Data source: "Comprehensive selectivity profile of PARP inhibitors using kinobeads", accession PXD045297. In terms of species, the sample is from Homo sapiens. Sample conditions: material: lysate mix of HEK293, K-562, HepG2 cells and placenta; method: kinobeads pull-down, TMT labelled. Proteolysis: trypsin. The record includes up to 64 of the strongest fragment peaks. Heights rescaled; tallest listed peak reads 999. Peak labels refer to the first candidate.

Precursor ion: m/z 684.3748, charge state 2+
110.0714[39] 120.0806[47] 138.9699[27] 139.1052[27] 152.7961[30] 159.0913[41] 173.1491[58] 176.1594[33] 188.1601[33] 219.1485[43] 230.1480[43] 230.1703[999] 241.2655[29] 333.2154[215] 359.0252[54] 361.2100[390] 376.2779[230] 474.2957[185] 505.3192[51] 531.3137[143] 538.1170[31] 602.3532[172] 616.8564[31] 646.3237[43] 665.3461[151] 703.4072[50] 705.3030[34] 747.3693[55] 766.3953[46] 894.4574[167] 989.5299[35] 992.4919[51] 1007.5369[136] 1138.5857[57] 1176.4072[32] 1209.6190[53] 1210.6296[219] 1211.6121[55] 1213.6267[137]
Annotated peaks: 376.2779 is y1, 505.3192 is y2, 665.3461 is y3, 766.3953 is y4, 894.4574 is y6, 1007.5369 is y7, 361.2100 is b1, 474.2957 is b2, 531.3137 is b3, 602.3532 is b4, 703.4072 is b5, 992.4919 is b7, 989.5299 is y7-H2O, 333.2154 is a1, 230.1703 is cleaved tag
Candidate sequences:
* [+229.1629]-MLGATC[+57.0215]EK[+229.1629]: 99%
Mods: a TMT 6/10/11-plex tag on the N-terminus, carbamidomethylation on C6 and a TMT 6/10/11-plex tag on K8 | Monoisotopic mass: 1366.7354 Da | Protein: Mitogen-activated protein kinase kinase kinase 1 (MAP3K1, Q13233) | Protein positions: 1309-1316 | Taxon: Homo sapiens | Neutral mass: 1366.735 Da | Order not fixed by the main ion series: none